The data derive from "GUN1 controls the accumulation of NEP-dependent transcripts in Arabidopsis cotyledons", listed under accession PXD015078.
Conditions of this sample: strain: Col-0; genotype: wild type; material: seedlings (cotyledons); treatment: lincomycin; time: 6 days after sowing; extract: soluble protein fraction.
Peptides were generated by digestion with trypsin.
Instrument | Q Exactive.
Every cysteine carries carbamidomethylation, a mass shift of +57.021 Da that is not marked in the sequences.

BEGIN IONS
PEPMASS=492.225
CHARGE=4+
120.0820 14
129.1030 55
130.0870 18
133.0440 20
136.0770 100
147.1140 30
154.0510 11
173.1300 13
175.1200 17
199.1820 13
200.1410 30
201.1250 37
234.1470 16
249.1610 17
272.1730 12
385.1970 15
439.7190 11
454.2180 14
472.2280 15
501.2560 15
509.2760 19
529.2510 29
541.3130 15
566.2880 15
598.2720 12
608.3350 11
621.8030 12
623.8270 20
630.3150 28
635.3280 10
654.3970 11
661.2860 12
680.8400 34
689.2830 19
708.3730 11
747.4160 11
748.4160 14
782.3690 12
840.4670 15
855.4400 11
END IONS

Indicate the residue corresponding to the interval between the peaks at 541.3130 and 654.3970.
The match is leucine or isoleucine (L/I): gap 113.0840, residue mass 113.0841.

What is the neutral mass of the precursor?
1964.871 Da, which is the difference m/z − 1.00728 multiplied by 4.

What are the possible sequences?
RGGGGSGCYNCGELGHISK (confidence 99%)

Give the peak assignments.
- Imm-Y, 136.0770
- y1-H2O, 129.1030
- y1, 147.1140
- b7, 529.2510
- Imm-C(cam), 133.0440
- b8, 689.2830
- y1-NH3, 130.0870
- y2, 234.1470
- b5, 385.1970
- a7, 501.2560
- y5, 541.3130
- b6, 472.2280
- y8, 840.4670
- b6-H2O, 454.2180
- a8, 661.2860
- y6, 654.3970